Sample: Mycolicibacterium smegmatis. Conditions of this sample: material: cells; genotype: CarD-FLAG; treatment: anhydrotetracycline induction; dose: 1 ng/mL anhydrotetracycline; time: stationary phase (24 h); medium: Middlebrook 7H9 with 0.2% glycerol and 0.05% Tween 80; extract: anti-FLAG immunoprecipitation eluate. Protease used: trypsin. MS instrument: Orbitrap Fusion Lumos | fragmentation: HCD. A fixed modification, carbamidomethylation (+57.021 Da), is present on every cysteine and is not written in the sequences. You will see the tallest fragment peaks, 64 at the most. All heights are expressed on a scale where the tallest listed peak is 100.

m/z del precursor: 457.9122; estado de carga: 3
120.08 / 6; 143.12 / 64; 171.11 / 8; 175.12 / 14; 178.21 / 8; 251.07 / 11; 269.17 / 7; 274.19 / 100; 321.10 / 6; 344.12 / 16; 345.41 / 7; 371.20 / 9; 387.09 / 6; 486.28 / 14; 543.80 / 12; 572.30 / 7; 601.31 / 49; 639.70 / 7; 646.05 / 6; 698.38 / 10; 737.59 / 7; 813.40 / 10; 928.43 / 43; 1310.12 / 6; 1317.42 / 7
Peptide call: GIDDVIDRVDVR
Confidence: probable
PTMs: none
Chemical formula: C57H98N18O21
Mass error: -0.5 ppm
Intensity explained: 61%
Bonds covered: 5 of 11
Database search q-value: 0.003
Fragment annotation: 143.12 [a2]; 171.11 [b2]; 175.12 [y1]; 274.19 [y2]; 371.20 [y3-H2O]; 486.28 [y8(2+)]; 543.80 [y9(2+)]; 601.31 [y10(2+)]